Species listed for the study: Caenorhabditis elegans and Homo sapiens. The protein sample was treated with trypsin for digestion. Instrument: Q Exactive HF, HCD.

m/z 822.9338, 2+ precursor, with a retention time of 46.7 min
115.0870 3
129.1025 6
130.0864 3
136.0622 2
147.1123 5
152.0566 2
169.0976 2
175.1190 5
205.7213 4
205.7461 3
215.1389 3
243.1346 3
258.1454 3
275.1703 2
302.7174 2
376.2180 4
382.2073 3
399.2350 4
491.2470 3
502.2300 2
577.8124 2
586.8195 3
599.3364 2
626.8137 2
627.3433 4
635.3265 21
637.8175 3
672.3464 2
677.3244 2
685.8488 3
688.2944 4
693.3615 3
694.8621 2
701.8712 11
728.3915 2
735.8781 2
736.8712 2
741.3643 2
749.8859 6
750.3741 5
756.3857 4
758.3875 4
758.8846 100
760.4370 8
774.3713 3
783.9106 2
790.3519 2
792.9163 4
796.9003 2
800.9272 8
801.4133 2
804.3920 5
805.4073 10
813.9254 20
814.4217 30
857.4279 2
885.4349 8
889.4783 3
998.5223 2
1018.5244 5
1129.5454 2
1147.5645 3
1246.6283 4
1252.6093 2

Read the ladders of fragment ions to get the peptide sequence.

From precursor m/z 822.9338 and charge 2+, the neutral mass comes to 1643.853 Da.

In the y series, reading runs from the C-terminus and begins at water plus a proton (19.018):
y1 147.1123: +128.0945 = K
y2 275.1703: +128.0580 = Q
y3 376.2180: +101.0477 = T
y4 491.2470: +115.0290 = D
y6 760.4370: +269.1900 = perhaps L/I + R (order unknown)
y7 889.4783: +129.0413 = E
y8 1018.5244: +129.0461 = E
y9 1147.5645: +129.0401 = E
y10 1246.6283: +99.0638 = V
Last y ion to MH+: 398.23 = unidentified residues

b ions, from the N-terminus, starting at a proton (1.007):
b2 243.1346: +242.1273 = perhaps E + L/I, or K + N (order unknown)
b3 399.2350: +156.1004 = R
b5 627.3433: +228.1083 = perhaps D + L/I, or E + V, or M + P (order unknown)
b6 756.3857: +129.0424 = E
b7 885.4349: +129.0492 = E
b8 998.5223: +113.0874 = L/I

Joining the ladders at b 998.5223 and y 491.2470: 156.10 = R

From these steps alone: [242.1273 Da]RVEEELRDTQK. L is written for L/I.

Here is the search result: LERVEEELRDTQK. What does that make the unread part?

LE weighs 242.127, for the gap of 242.1273.
Peptide mass: 1643.848 Da (calculated).

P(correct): 99%
Fragment ions: 129.1025: y1-H2O | 130.0864: y1-NH3 | 147.1123: y1 | 215.1389: a2 | 243.1346: b2 | 258.1454: y2-NH3 | 275.1703: y2 | 376.2180: y3 | 382.2073: b3-NH3 | 399.2350: b3 | 491.2470: y4 | 577.8124: b9++ | 626.8137: b10-NH3++ | 627.3433: b5 | 635.3265: b10++ | 677.3244: b11-NH3++ | 685.8488: b11++ | 693.3615: y11-NH3++ | 701.8712: y11++ | 728.3915: a6 | 741.3643: b12-NH3++ | 749.8859: b12++ | 756.3857: b6 | 760.4370: y6 | 813.9254: parent-H2O++ | 814.4217: parent-NH3++ | 885.4349: b7 | 889.4783: y7 | 998.5223: b8 | 1018.5244: y8 | 1129.5454: y9-H2O | 1147.5645: y9 | 1246.6283: y10 | 1252.6093: b10-NH3